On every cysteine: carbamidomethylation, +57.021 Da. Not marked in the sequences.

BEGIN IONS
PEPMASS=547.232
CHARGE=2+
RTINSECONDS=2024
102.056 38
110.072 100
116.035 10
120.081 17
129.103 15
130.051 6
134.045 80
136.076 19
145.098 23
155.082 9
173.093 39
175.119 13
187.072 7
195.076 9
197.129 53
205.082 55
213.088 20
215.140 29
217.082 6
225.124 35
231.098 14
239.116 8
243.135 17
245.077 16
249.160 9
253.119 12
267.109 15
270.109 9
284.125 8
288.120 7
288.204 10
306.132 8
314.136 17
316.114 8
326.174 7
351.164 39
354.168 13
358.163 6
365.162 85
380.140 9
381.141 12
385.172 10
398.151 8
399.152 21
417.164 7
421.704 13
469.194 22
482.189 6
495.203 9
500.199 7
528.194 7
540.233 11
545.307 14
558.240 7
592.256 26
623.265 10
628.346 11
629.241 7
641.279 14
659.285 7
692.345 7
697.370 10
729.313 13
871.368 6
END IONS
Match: ELEDATETAD
How sure: almost certain
Elemental formula: C43H68N10O23; Monoisotopic mass: 1092.4459 Da; Intensity explained: 33%; Bonds covered: 6 of 9; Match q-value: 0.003; From protein: Myosin-9 (MYH9, P35579); Location: 1899-1908; Species: Homo sapiens
Fragment matches:
102.056	a1
116.035	y1-H2O
134.045	y1
187.072	y2-H2O
205.082	y2
215.140	a2
225.124	b2-H2O
243.135	b2
288.120	y3-H2O
306.132	y3
316.114	int(EDA)
354.168	b3-H2O
358.163	int(LED)
417.164	y4-H2O
469.194	b4-H2O
540.233	b5-H2O
558.240	b5
641.279	b6-H2O
659.285	b6
871.368	b8-H2O

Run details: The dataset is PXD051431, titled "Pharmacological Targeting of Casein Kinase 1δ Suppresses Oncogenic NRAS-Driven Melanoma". Organism(s): Homo sapiens. Recorded for this sample: strain: SK-MEL-103; material: cells; treatment: bait: FLAG-S-NRAS Q61R; extract: tandem affinity purification (anti-FLAG then S-protein). The proteins had been digested by trypsin. The measurements used Q Exactive as the mass spectrometer and HCD for fragmentation.